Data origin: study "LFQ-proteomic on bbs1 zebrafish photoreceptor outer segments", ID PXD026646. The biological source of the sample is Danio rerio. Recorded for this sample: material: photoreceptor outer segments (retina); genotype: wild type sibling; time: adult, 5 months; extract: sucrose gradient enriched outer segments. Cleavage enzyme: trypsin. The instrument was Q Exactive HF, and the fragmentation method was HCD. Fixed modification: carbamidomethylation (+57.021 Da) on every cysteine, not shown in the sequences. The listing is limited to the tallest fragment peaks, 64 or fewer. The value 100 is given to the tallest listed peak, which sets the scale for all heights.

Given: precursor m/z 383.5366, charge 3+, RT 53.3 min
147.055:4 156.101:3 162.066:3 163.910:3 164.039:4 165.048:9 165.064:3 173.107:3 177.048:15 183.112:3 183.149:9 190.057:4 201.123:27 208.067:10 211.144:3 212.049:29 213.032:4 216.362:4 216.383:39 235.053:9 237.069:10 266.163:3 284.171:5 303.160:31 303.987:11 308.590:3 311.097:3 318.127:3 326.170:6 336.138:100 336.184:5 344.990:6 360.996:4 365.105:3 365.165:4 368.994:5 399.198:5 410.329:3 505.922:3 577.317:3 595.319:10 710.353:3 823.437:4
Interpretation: DLPLDPVDHK - probable
Formula: C51H81N13O17; Calculated monoisotopic mass: 1147.5873 Da; Error: +0.5 ppm; Matched intensity: 14%; Backbone bonds with an ion: 4 of 9; Protein: Neural cell adhesion molecule L1 (nfasca, A0AB32U331); Taxon: Danio rerio; Precursor neutral mass: 1147.588 Da; Residues the ladder does not order: D1-P3, L4-D5, P6-V7, H9-K10
Explained peaks:
147.055 4 unassigned
156.101 3 unassigned
162.066 3 unassigned
163.910 3 unassigned
164.039 4 unassigned
165.048 9 unassigned
165.064 3 unassigned
173.107 3 unassigned
177.048 15 unassigned
183.112 3 unassigned
183.149 9 unassigned
190.057 4 unassigned
201.123 27 a2
208.067 10 unassigned
211.144 3 unassigned
212.049 29 unassigned
213.032 4 unassigned
216.362 4 unassigned
216.383 39 unassigned
235.053 9 unassigned
237.069 10 unassigned
266.163 3 y2-H2O
284.171 5 y2
303.160 31 unassigned
303.987 11 unassigned
308.590 3 unassigned
311.097 3 unassigned
318.127 3 unassigned
326.170 6 b3
336.138 100 unassigned
336.184 5 unassigned
344.990 6 unassigned
360.996 4 unassigned
365.105 3 unassigned
365.165 4 unassigned
368.994 5 unassigned
399.198 5 y3
410.329 3 unassigned
505.922 3 unassigned
577.317 3 unassigned
595.319 10 y5
710.353 3 unassigned
823.437 4 y7